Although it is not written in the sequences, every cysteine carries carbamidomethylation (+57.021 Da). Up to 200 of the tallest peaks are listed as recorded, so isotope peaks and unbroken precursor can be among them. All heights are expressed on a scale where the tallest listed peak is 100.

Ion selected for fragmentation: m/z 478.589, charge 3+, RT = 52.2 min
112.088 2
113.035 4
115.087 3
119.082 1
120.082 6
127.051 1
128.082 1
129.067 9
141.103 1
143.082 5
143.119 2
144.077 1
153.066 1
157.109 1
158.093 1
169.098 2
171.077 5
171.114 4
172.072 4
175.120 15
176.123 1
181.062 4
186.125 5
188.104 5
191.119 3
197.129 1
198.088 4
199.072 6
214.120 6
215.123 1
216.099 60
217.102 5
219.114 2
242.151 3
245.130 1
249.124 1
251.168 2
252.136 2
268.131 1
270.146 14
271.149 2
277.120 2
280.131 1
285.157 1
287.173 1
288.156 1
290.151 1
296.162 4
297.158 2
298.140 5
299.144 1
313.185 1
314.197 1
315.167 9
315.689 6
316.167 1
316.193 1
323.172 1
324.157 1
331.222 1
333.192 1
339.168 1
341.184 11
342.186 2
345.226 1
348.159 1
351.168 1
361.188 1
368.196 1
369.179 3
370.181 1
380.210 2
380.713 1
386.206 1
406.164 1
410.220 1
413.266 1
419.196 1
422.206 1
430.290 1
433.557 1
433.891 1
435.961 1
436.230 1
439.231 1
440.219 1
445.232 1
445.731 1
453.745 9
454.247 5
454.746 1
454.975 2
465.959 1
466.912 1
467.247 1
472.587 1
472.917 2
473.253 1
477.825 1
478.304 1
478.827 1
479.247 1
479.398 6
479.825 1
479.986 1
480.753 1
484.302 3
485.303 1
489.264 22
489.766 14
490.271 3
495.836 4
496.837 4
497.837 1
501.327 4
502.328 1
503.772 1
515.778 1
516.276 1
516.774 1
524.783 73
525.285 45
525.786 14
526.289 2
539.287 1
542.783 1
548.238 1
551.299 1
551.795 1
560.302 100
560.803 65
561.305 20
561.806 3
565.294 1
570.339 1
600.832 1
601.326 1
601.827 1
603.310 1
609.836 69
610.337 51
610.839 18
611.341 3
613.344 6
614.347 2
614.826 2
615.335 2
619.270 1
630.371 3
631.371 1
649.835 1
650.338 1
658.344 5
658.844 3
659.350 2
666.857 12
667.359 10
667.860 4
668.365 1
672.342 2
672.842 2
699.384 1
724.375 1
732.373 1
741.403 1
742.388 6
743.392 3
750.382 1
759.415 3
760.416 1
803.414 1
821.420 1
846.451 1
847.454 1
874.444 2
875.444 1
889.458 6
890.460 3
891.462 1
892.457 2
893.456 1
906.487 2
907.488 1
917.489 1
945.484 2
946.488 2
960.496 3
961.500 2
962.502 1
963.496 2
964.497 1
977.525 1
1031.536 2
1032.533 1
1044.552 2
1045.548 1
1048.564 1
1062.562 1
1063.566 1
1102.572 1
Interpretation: TNVAAAFEEAVRR
Posterior probability: 99%
Calculated monoisotopic mass: 1432.7423 Da
Matched intensity: 84%
Backbone bonds with an ion: 12 of 12
Organism: Homo sapiens
Measured neutral mass: 1432.745 Da
Stretches of unproven order: none
Ions assigned:
| m/z | ion |
|---|---|
| 175.120 | y1 |
| 331.222 | y2 |
| 430.290 | y3 |
| 501.327 | y4 |
| 251.168 | y4²⁺ |
| 630.371 | y5 |
| 315.689 | y5²⁺ |
| 759.415 | y6 |
| 380.210 | y6²⁺ |
| 906.487 | y7 |
| 453.745 | y7²⁺ |
| 977.525 | y8 |
| 489.264 | y8²⁺ |
| 1048.564 | y9 |
| 524.783 | y9²⁺ |
| 560.302 | y10²⁺ |
| 609.836 | y11²⁺ |
| 666.857 | y12²⁺ |
| 216.099 | b2 |
| 315.167 | b3 |
| 386.206 | b4 |
| 157.109 | y1-H2O |
| 158.093 | y1-NH3 |
| 314.197 | y2-NH3 |
| 413.266 | y3-NH3 |
| 484.302 | y4-NH3 |
| 613.344 | y5-NH3 |
| 741.403 | y6-H2O |
| 742.388 | y6-NH3 |
| 889.458 | y7-NH3 |
| 445.232 | y7-NH3²⁺ |
| 960.496 | y8-NH3 |
| 480.753 | y8-NH3²⁺ |
| 1031.536 | y9-NH3 |
| 515.778 | y9-H2O²⁺ |
| 1102.572 | y10-NH3 |
| 551.299 | y10-H2O²⁺ |
| 600.832 | y11-H2O²⁺ |
| 601.326 | y11-NH3²⁺ |
| 658.344 | y12-NH3²⁺ |
| 198.088 | b2-H2O |
| 199.072 | b2-NH3 |
| 297.158 | b3-H2O |
| 298.140 | b3-NH3 |
| 368.196 | b4-H2O |
| 369.179 | b4-NH3 |
| 439.231 | b5-H2O |
| 440.219 | b5-NH3 |
| 188.104 | a2 |
| 287.173 | a3 |
| 472.587 | p-H2O³⁺ |
| 472.917 | p-NH3³⁺ |
| 115.087 | internal AA-CO |
| 143.082 | internal AA |
| 143.119 | internal VA-CO |
| 171.114 | internal VA |
| 186.125 | internal NV-CO |
| 191.119 | internal AF-CO |
| 214.120 | internal NV |
| 219.114 | internal AF |
| 242.151 | internal VAA |
| 249.124 | internal FE-CO |
| 277.120 | internal FE |
| 285.157 | internal NVA |
| 290.151 | internal AAF |
| 348.159 | internal AFE |
| 361.188 | internal AAAF |
| 406.164 | internal FEE |
| 419.196 | internal AAFE |
| 112.088 | Imm-R-NH3 |
| 120.082 | Imm-F |
| 176.123 | y1 M+1 |
| 215.123 | internal NV M+1 |
| 217.102 | b2 M+1 |
| 299.144 | b3-NH3 M+1 |
| 316.193 | y5²⁺ M+1 |
| 370.181 | b4-NH3 M+1 |
| 380.713 | y6²⁺ M+1 |
| 445.731 | y7-NH3²⁺ M+1 |
| 454.247 | y7²⁺ M+1 |
| 454.746 | y7²⁺ M+2 |
| 473.253 | p-NH3³⁺ M+1 |
| 485.303 | y4-NH3 M+1 |
| 489.766 | y8²⁺ M+1 |
| 490.271 | y8²⁺ M+2 |
| 502.328 | y4 M+1 |
| 525.285 | y9²⁺ M+1 |
| 525.786 | y9²⁺ M+2 |
| 526.289 | y9²⁺ M+3 |
| 560.803 | y10²⁺ M+1 |
| 561.305 | y10²⁺ M+2 |
| 561.806 | y10²⁺ M+3 |
| 601.827 | y11-NH3²⁺ M+1 |
| 610.337 | y11²⁺ M+1 |
| 610.839 | y11²⁺ M+2 |
| 611.341 | y11²⁺ M+3 |
| 614.347 | y5-NH3 M+1 |
| 631.371 | y5 M+1 |
| 658.844 | y12-NH3²⁺ M+1 |
| 659.350 | y12-NH3²⁺ M+2 |
| 667.359 | y12²⁺ M+1 |
| 667.860 | y12²⁺ M+2 |
| 668.365 | y12²⁺ M+3 |
| 743.392 | y6-NH3 M+1 |
| 760.416 | y6 M+1 |
| 890.460 | y7-NH3 M+1 |
| 891.462 | y7-NH3 M+2 |
| 907.488 | y7 M+1 |
| 961.500 | y8-NH3 M+1 |
| 962.502 | y8-NH3 M+2 |
| 1032.533 | y9-NH3 M+1 |

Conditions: The material is from Homo sapiens. Frag. method: HCD.